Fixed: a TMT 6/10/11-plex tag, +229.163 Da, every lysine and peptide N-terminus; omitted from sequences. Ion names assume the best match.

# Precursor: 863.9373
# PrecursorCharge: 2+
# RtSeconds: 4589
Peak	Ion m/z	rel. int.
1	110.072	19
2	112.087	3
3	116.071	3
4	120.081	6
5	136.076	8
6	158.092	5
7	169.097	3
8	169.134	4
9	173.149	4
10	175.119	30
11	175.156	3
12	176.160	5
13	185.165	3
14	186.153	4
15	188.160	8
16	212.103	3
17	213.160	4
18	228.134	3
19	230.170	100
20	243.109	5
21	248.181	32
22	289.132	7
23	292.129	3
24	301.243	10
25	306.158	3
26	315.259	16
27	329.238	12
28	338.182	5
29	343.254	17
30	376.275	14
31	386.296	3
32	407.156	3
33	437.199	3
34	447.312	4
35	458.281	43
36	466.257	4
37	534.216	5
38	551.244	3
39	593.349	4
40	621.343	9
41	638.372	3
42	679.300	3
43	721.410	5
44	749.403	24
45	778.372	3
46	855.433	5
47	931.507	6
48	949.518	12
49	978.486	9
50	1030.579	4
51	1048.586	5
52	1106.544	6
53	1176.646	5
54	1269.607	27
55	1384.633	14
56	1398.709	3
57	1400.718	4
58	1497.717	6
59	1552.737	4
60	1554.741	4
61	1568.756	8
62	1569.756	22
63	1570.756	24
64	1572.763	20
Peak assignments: 175.119 [y1+ +R], 306.158 [y2+ +M], 437.199 [y3+ +M], 551.244 [y4+ +N], 679.300 [y5+ +Q], 778.372 [y6+ +V], 978.486 [y8+ +IS], 1106.544 [y9+ +Q], 1269.607 [y10+ +Y], 1384.633 [y11+ +D], 343.254 [b1+ +L], 458.281 [b2+ +D], 621.343 [b3+ +Y], 749.403 [b4+ +Q], 949.518 [b6+ +IS], 1048.586 [b7+ +V], 1176.646 [b8+ +Q], 158.092 [y1-NH3+], 289.132 [y2-NH3+], 534.216 [y4-NH3+], 931.507 [b6-H2O+], 1030.579 [b7-H2O+], 315.259 [a1+], 593.349 [a3+], 721.410 [a4+], 855.433 [prec-NH3++], 228.134 [internal-VQ], 243.109 [internal-QN], 292.129 [internal-YQ], 407.156 [internal-DYQ], 112.087 [imm R-NH3], 136.076 [imm Y], 230.170 [whole tag]
Putative peptide: LDYQISVQNMMR, 0.99
Modified residues: only the fixed ones
Intensity explained: 61%
Order not fixed by the main ion series: I5-S6

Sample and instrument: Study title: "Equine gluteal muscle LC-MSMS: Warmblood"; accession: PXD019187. organism=Equus caballus. The study asks which molecular changes drive myofibrillar myopathy (MFM) in Warmblood horses. Gluteus medius biopsies from 5 MFM and 4 control Warmblood horses were profiled by TMT10 quantitative proteomics alongside a separate mRNA-seq dataset. Snap-frozen gluteal muscle in RIPA buffer; FASP trypsin digest; C18 desalting; TMT10 labelling, pooled; OFFGEL fractionation into 12 fractions; EASY-nLC 1200 C18 nano-LC; Q Exactive HF-X, top 20 HCD. Conditions of this sample: strain: Warmblood; material: gluteus medius muscle; mixed groups: myofibrillar myopathy and control horses in one TMT10 set; extract: RIPA buffer protein extract, tryptic peptides. Digested with trypsin.